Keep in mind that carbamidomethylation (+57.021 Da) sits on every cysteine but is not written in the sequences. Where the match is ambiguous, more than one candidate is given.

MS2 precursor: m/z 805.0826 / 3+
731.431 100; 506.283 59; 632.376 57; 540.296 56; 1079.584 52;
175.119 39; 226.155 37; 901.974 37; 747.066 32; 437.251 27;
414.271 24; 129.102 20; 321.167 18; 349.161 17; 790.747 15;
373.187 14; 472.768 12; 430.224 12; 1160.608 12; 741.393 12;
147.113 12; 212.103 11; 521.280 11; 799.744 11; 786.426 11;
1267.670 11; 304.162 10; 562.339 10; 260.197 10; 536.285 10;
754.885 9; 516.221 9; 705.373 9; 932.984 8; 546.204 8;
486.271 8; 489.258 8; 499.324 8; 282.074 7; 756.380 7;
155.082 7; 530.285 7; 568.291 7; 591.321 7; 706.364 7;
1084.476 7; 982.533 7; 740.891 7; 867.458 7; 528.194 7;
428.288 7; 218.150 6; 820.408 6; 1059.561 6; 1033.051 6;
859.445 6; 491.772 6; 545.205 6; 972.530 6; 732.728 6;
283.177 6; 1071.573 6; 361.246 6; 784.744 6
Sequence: [Carbamyl]-MPGGPKPGGGPGLSTPGGHPKPPHR
Confidence in the match: probable
Close rivals: none in contention
Chemical formula: C105H165N35O29S | Calculated monoisotopic mass: 2412.2233 Da | Protein: Splicing factor, proline- and glutamine-rich (SFPQ, P23246) | Protein positions: 212-236 | Precursor neutral mass: 2412.226 Da | Residues whose order the peaks leave open: G3-K6, P7-L13, S14-T15, G17-H19, P20-K21, P22-H24
Peak labels: 175.12 [y1], 212.10 [internal PGG], 283.18 [internal GPK], 349.16 [internal PGGH], 437.25 [internal PGGPK], 489.26 [y4-17], 491.77 [y9(2+)], 506.28 [y4], 540.30 [y10(2+)], 731.43 [y6], 747.07 [y24(3+)], 901.97 [y19(2+)], 982.53 [y9], 1071.57 [y23(2+)], 1079.58 [y10], 1267.67 [y12]

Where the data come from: The sample under study is from Homo sapiens. Sample details: clinical group: histologically normal; time: fetal; material: ovary; extract: basic reversed-phase peptide fractionation; method: basic reversed-phase fractionation, LTQ Orbitrap Elite; fraction: 06. The proteins were cleaved with trypsin. Peptide fragmentation: HCD.